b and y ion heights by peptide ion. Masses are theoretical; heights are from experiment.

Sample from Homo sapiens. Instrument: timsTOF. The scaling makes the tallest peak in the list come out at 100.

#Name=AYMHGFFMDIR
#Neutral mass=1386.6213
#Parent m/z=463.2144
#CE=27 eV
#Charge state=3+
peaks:
288.203: 40% = y2
403.230: 100% = y3
503.207: 25% = b4
511.747: 50% = y8^2+
534.270: 67% = y4
560.229: 67% = b5
658.799: 40% = y10^2+
681.339: 45% = y5
707.297: 61% = b6
828.407: 23% = y6
854.365: 17% = b7
885.429: 50% = y7
1022.488: 35% = y8
$$$$

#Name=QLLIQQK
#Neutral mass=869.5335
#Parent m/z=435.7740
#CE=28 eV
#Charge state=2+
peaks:
242.150: 44% = b2
275.171: 62% = y2
355.234: 23% = b3
403.230: 65% = y3
516.314: 36% = y4
596.377: 38% = b5
629.398: 100% = y5
742.482: 23% = y6
$$$$

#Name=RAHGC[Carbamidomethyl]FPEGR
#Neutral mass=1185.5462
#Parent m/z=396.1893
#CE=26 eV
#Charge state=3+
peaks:
228.146: 27% = b2
232.140: 35% = y2
361.183: 44% = y3
365.166: 46% = b6^2+
365.204: 35% = b3
422.226: 19% = b4
458.236: 100% = y4
582.257: 64% = b5
605.304: 40% = y5
729.325: 23% = b6
765.335: 24% = y6
822.356: 24% = y7
$$$$